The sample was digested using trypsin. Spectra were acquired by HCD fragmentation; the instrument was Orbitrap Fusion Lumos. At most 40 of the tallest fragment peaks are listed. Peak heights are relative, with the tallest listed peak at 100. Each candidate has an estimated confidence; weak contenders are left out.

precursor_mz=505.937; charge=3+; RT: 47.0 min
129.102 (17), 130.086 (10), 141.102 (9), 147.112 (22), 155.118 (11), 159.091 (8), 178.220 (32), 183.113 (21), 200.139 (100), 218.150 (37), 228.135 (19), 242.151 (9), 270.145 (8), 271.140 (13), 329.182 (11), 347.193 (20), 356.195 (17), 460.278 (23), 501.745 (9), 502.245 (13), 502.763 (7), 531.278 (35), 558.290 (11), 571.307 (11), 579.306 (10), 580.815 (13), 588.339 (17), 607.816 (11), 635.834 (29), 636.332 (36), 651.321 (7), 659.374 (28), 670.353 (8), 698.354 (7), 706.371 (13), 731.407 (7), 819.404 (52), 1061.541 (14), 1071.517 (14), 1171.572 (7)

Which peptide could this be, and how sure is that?
1. NLQVK[GG]C[Carbamidomethyl]AQIEAK | 99%

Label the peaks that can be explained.
129.102  y_1-H2O
130.086  y_1-NH3
147.112  y_1
200.139  a_2
218.150  y_2
228.135  b_2
242.151  internal-LQ
329.182  y_3-H2O
347.193  y_3
356.195  b_3
460.278  y_4
502.245  internal-VK[GG]C[Carbamidomethyl]
531.278  y_8^2
571.307  y_5-NH3
580.815  y_9^2
588.339  y_5
635.834  y_10-H2O^2
636.332  y_10-NH3^2
659.374  y_6
819.404  y_7
1061.541  y_8

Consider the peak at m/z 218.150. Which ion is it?
Ion y_2 is the peak at m/z 218.150: the last 2 residues (AK), charge 1+.

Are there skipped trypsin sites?
The peptide contains none.

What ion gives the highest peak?
Peak at m/z 200.139, assigned a_2: the first 2 residues (NL), charge 1+, minus CO.